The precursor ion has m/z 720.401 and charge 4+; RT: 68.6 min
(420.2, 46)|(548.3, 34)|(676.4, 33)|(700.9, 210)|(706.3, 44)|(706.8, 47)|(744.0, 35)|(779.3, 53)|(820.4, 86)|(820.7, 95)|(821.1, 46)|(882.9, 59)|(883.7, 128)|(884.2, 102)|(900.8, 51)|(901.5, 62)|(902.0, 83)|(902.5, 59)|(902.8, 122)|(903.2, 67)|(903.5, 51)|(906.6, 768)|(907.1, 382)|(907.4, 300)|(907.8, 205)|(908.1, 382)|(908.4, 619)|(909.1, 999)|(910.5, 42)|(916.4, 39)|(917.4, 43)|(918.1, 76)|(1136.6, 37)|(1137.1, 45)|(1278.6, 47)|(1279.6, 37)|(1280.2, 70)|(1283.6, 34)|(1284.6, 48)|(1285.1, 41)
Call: [TMTpro]-DTEEAK[TMTpro]EQINNYVEK[TMTpro]R [probable, 90%]
Modifications: a TMTpro tag on the N-terminus, a TMTpro tag on K6 and a TMTpro tag on K15; Elemental formula: C106[13C]21H207N27[15N]6O41; Monoisotopic mass: 2877.5654 Da; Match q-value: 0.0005; Protein's organism: Macaca mulatta; Precursor neutral mass: 2877.575 Da
Peak identities: y12+++ = 700.9, b10++ = 883.7, y15+++ = 820.7, b4 = 779.3, b1 = 420.2, b14++ = 1136.6, y13+++ = 744.0

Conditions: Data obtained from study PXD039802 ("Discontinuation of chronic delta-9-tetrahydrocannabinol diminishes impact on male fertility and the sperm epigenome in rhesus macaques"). The sample under study is from Macaca mulatta. Sample details: run type: fraction series; material: seminal fluid; mixed conditions: pre-THC, moderate THC, heavy THC and post-discontinuation samples plus pooled reference. Digestion enzyme: trypsin. Run on Orbitrap Fusion. Fragments were measured at unit resolution, so match them within 0.5 m/z.